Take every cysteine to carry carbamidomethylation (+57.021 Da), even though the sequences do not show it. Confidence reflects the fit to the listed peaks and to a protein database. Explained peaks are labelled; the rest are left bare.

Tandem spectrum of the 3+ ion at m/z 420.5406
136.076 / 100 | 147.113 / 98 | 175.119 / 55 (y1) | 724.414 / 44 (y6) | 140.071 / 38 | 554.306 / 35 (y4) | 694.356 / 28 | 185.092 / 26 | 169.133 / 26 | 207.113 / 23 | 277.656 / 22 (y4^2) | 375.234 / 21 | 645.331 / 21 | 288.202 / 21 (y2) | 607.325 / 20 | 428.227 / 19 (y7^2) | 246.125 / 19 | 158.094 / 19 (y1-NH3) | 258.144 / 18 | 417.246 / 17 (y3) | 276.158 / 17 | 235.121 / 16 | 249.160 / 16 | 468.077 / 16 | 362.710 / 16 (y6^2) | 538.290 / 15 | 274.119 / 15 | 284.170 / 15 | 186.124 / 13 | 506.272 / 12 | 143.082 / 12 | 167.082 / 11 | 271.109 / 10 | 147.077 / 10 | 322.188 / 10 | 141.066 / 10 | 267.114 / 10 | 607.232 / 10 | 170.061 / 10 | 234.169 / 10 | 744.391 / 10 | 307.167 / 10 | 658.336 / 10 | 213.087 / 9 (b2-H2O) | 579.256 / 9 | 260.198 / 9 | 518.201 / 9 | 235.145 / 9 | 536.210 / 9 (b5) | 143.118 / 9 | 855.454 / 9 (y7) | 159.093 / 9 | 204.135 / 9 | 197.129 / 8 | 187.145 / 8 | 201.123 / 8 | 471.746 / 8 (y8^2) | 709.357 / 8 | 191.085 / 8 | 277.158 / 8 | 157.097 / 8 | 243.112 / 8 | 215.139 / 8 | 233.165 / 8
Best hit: ETSSMGLHELR
Reliability: 0.99
Mods: none
Formula: C51H86N16O19S
Calculated monoisotopic mass: 1258.5976 Da
Precursor mass error: +1.9 ppm
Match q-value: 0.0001

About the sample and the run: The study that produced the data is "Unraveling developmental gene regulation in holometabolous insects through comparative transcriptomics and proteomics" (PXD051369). Sample organism: Bombyx mori. Conditions of this sample: material: whole animal; time: egg, freshly laid (white); stage: egg. Enzyme used for proteolysis: trypsin. Spectra were recorded on Orbitrap Exploris 480 using HCD fragmentation.